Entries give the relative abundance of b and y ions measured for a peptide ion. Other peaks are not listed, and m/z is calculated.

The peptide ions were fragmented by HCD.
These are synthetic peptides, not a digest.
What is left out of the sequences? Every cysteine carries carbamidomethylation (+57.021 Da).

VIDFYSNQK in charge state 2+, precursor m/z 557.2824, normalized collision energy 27
213.1598	26	b2
275.1714	2	y2
328.1867	12	b3
389.2143	3	y3
475.2551	1	b4
476.2463	11	y4
507.7482	2	y8²⁺
639.3097	16	y5
786.3781	17	y6
901.4050	100	y7
1014.4891	9	y8

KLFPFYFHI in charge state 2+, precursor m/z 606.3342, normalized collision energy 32
242.1863	17	b2
269.1608	89	y2
389.2547	28	b3
412.2105	18	y6²⁺
416.2292	28	y3
485.7447	11	y7²⁺
579.2925	22	y4
726.3610	21	y5
796.4392	12	b6
823.4138	100	y6
943.5076	33	b7
970.4822	57	y7
1083.5662	16	y8

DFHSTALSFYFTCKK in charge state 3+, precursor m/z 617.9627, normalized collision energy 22
147.1128	15	y1
263.1026	9	b2
342.1809	19	y5²⁺
400.1616	35	b3
423.7126	33	y6²⁺
430.2009	7	b8²⁺
435.2384	6	y3
497.2468	35	y7²⁺
503.7351	7	b9²⁺
536.2861	31	y4
540.7628	22	y8²⁺
585.2667	6	b10²⁺
597.3048	15	y9²⁺
632.8234	6	y10²⁺
659.2784	22	b6
683.3545	83	y5
726.8632	100	y12²⁺
772.3624	20	b7
795.3927	59	y13²⁺
846.4178	52	y6
859.3945	31	b8
868.9269	17	y14²⁺
993.4863	19	y7
1006.4629	7	b9
1080.5183	15	y8
1169.5262	7	b10